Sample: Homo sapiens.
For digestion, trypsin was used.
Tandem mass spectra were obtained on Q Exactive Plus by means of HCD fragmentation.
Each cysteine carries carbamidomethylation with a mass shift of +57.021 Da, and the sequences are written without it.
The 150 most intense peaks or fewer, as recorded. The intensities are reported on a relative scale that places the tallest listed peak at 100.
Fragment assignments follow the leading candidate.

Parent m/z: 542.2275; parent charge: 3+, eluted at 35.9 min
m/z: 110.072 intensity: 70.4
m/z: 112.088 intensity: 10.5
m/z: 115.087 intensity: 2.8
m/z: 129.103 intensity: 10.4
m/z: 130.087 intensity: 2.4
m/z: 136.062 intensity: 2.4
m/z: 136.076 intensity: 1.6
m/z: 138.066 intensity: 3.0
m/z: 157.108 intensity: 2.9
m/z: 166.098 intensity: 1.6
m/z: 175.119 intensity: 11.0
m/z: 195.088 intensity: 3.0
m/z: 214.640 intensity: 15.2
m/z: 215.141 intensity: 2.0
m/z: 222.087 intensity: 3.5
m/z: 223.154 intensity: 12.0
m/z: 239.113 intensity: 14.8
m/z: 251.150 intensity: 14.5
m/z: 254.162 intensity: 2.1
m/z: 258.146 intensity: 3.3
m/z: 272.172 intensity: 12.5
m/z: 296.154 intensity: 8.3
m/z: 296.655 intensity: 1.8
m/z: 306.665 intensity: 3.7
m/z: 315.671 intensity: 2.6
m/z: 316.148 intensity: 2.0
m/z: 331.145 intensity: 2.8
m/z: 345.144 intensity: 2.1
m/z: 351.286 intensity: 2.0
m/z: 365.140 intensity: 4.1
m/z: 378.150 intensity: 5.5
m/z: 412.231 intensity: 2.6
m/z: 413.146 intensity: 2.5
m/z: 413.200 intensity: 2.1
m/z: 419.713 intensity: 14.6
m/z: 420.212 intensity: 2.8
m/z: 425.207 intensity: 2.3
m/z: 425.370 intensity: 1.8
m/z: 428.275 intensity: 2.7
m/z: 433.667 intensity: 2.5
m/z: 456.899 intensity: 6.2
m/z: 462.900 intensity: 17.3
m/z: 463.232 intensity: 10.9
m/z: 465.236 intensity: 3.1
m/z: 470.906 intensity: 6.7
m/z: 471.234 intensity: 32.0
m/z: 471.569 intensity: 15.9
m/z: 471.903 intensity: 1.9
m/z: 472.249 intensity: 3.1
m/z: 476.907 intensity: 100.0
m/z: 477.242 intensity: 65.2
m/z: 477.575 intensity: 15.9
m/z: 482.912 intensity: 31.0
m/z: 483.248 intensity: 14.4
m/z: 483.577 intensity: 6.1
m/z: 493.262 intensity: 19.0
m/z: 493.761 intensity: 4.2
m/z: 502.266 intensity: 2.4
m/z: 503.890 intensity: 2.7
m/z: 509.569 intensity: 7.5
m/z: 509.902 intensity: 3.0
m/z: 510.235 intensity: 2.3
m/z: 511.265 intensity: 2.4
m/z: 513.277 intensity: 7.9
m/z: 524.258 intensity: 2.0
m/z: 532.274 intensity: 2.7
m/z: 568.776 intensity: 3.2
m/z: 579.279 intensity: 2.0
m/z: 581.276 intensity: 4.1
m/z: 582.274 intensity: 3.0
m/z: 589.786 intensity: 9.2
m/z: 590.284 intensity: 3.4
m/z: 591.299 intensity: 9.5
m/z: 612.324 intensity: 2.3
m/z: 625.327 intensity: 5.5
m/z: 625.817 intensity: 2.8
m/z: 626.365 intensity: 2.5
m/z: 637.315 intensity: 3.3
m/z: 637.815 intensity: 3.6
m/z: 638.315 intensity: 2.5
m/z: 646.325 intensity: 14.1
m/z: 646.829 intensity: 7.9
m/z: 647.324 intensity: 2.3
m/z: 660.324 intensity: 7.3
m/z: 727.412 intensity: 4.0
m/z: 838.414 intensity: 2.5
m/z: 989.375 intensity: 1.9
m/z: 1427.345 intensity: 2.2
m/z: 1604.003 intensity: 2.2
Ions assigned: imm(H) (110.072) | y3++ (214.640) | y7-H3PO4++ (419.713) | b2 (251.150) | y2 (272.172) | a2 (223.154) | y1 (175.119) | imm(R-NH3) (112.088) | b5-H3PO4 (591.299) | b5-H3PO4++ (296.154) | prec-H3PO4+++ (509.569) | y5-H3PO4++ (306.665) | prec-H3PO4+++ M+1 (509.902) | y1-H2O (157.108) | y7-H3PO4++ M+1 (420.212) | y3 (428.275) | y7-H3PO4 (838.414) | y5-H3PO4 (612.324) | prec-H3PO4+++ M+2 (510.235) | y2-H2O (254.162) | b5++ (345.144) | y3++ M+1 (215.141) | b5-H3PO4++ M+1 (296.655)
Likeliest peptide: HLDRS(+79.97)PES(+79.97)DRPR (very high, 99%)
Monoisotopic mass: 1623.6556 Da; Explained intensity: 29%; From protein: RNA-binding protein 15 (RBM15, Q96T37); Residues: 652-663; Protein's organism: Homo sapiens; Residues the ladder does not order: H1-L2, D3-S5, P6-D9